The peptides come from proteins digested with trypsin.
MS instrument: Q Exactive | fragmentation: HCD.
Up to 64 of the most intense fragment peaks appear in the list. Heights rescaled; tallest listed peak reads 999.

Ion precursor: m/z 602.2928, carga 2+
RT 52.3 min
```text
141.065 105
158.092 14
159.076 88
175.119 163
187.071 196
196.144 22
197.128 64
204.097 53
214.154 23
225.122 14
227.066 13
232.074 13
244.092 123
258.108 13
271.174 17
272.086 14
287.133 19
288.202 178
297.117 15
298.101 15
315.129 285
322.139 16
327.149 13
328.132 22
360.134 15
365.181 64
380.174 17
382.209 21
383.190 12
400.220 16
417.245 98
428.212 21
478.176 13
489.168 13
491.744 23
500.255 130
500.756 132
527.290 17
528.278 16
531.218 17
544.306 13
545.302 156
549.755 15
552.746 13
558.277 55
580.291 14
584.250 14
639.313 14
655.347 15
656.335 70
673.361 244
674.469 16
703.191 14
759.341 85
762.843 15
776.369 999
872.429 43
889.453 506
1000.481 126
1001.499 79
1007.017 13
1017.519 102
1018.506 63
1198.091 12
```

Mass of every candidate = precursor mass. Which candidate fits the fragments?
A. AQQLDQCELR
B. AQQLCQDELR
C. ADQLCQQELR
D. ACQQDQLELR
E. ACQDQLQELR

It is C, ADQLCQQELR.

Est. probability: 0.99
Fragment matches:
  175.12 y1
  288.20 y2
  417.25 y3
  545.30 y4
  673.36 y5
  776.37 y6
  889.45 y7
  1017.52 y8
  187.07 b2
  315.13 b3
  428.21 b4
  531.22 b5
  158.09 y1-17
  271.17 y2-17
  400.22 y3-17
  527.29 y4-18
  528.28 y4-17
  655.35 y5-18
  656.34 y5-17
  759.34 y6-17
  380.17 y6-17^2+
  872.43 y7-17
  1000.48 y8-17
  500.26 y8-18^2+
  297.12 b3-18
  298.10 b3-17
  159.08 a2
  287.13 a3
  232.07 int(CQ)
  244.09 int(DQ)
  258.11 int(QE)
  360.13 int(CQQ)
  500.76 y8-18^2+ isotope